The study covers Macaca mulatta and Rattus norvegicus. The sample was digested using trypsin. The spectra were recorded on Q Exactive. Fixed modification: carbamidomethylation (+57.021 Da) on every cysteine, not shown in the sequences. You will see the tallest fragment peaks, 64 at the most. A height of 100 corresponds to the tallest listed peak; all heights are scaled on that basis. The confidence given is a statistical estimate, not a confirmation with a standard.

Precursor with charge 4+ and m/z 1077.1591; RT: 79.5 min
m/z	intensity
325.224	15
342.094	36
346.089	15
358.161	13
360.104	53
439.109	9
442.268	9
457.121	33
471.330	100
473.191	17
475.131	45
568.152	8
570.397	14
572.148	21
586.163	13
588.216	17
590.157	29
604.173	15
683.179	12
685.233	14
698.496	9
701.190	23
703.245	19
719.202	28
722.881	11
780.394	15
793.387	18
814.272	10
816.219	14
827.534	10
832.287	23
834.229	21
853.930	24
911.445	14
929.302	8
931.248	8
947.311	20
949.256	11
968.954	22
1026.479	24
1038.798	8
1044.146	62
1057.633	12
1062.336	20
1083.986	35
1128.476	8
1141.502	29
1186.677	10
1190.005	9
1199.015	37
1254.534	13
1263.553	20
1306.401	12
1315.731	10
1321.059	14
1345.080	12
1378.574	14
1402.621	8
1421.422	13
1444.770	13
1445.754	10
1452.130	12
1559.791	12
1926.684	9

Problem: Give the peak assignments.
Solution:
m/z 471.330: y4
m/z 570.397: y5 +V
m/z 698.496: y6 +K
m/z 827.534: y7 +E
m/z 1057.633: y9 +TE
m/z 1186.677: y10 +E
m/z 1315.731: y11 +E
m/z 1444.770: y12 +E
m/z 722.881: y12++
m/z 1559.791: y13 +D
m/z 780.394: y13++
m/z 853.930: y14++ +F
m/z 911.445: y15++ +D
m/z 968.954: y16++ +D
m/z 1026.479: y17++ +D
m/z 1083.986: y18++ +D
m/z 1141.502: y19++ +D
m/z 1199.015: y20++ +D
m/z 1263.553: y21++ +E
m/z 1321.059: y22++ +D
m/z 1378.574: y23++ +D
m/z 358.161: b3 +LDE
m/z 473.191: b4 +D
m/z 588.216: b5 +D
m/z 703.245: b6 +D
m/z 832.287: b7 +E
m/z 947.311: b8 +D
m/z 1062.336: b9 +D
m/z 1306.401: b11 +ED
m/z 1421.422: b12 +D
m/z 1190.005: y20-H2O++
m/z 1254.534: y21-H2O++
m/z 685.233: b6-H2O
m/z 814.272: b7-H2O
m/z 929.302: b8-H2O
m/z 325.224: internal KVP
m/z 342.094: internal DED-H2O
m/z 346.089: internal DDD
m/z 360.104: internal DED
m/z 475.131: internal DEDD

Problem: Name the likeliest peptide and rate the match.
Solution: LDEDDDEDDEDDEDDEDDDDDDFDEEETEEKVPVKK
Certainty: 0.90

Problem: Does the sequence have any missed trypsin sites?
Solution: The number of missed sites is 2: after K31 and K35.

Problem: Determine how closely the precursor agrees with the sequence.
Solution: Theoretical m/z 1077.1496; mass error +8.8 ppm.

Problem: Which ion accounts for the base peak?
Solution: The annotation at m/z 471.330 is y4, which stands for the last 4 residues (PVKK), charge 1+.

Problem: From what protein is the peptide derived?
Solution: Nucleophosmin (Npm1, P13084, Rattus norvegicus), residues 158 to 193.